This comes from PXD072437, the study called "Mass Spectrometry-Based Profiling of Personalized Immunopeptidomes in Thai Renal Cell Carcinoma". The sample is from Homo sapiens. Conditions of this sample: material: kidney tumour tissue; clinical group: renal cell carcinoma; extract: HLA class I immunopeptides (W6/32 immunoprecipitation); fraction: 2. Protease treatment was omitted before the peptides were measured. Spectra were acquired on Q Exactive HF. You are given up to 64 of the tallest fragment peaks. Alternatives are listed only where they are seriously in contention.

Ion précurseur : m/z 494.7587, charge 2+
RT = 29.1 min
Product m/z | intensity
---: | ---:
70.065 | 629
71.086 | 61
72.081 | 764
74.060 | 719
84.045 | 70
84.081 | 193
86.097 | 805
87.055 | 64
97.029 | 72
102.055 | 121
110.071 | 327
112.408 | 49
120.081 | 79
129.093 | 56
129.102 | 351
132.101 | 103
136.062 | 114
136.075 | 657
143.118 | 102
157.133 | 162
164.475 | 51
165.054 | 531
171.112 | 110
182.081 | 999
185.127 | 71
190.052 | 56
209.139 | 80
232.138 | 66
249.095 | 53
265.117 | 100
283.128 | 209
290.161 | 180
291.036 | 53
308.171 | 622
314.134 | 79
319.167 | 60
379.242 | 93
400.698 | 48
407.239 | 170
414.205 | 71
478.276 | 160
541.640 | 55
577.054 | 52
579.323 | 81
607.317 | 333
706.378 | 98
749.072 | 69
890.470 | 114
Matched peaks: 182.081 y1, 283.128 y2, 171.112 b2, 308.171 b3, 407.239 b4, 478.276 b5, 607.317 b6, 265.117 y2-H2O, 400.698 y7-H2O(2+), 290.161 b3-H2O, 143.118 a2, 379.242 a4, 579.323 a6, 72.081 immonium V, 74.060 immonium T, 84.045 immonium E-H2O, 86.097 immonium L/I, 102.055 immonium E, 110.071 immonium H, 136.075 immonium Y
Likeliest peptide: GIHVAEVTY [0.99]
PTMs: none; Formula: C45H69N11O14; Bond coverage: 7 of 8; Protein match: Cytosolic iron-sulfur assembly component 3 (CIAO3, Q9H6Q4); Residues the ladder does not order: G1-I2